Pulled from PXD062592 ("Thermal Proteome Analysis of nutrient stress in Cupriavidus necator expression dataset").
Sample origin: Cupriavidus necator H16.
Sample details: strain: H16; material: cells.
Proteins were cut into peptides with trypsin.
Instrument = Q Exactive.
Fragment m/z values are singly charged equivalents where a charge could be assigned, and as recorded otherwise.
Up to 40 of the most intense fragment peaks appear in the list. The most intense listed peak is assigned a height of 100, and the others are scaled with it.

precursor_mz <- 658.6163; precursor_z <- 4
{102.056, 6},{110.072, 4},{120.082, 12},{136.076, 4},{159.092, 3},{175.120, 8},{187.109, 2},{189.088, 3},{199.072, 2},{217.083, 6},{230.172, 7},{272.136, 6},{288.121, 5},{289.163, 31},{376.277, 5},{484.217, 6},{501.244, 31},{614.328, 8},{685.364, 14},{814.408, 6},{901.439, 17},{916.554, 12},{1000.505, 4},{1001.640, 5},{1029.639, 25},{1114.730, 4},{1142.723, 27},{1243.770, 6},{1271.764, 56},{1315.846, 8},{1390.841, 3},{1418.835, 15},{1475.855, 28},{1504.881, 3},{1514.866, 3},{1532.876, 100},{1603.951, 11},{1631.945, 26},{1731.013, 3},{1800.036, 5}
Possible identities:
- [TMT6plex]-AK[TMT6plex]EELIEFGGVVSEALPDNR, 99%
Mods: a TMT 6/10/11-plex tag on the N-terminus and a TMT 6/10/11-plex tag on K2 | Chemical formula: C111[13C]8H193N27[15N]2O37 | Protein match: Translation initiation factor IF-1 1 (infA1, Q0K8Z9) | Location: 2-21 | Taxon: Cupriavidus necator
Peaks accounted for: 175.12 y_1; 289.16 y_2; 501.24 y_4; 614.33 y_5; 685.36 y_6; 814.41 y_7; 901.44 y_8; 1000.51 y_9; 916.55 b_4; 1029.64 b_5; 1142.72 b_6; 1271.76 b_7; 1418.84 b_8; 1475.86 b_9; 1532.88 b_10; 1631.95 b_11; 1731.01 b_12; 272.14 y_2-NH3; 484.22 y_4-NH3; 1514.87 b_10-H2O; 1800.04 b_13-H2O; 1001.64 a_5; 1114.73 a_6; 1243.77 a_7; 1390.84 a_8; 1504.88 a_10; 1603.95 a_11; 187.11 internal-VS; 189.09 internal-SE-CO; 199.07 internal-SE-H2O; 217.08 internal-SE; 288.12 internal-SEA; 102.06 immonium E; 120.08 immonium F; 230.17 cleaved tag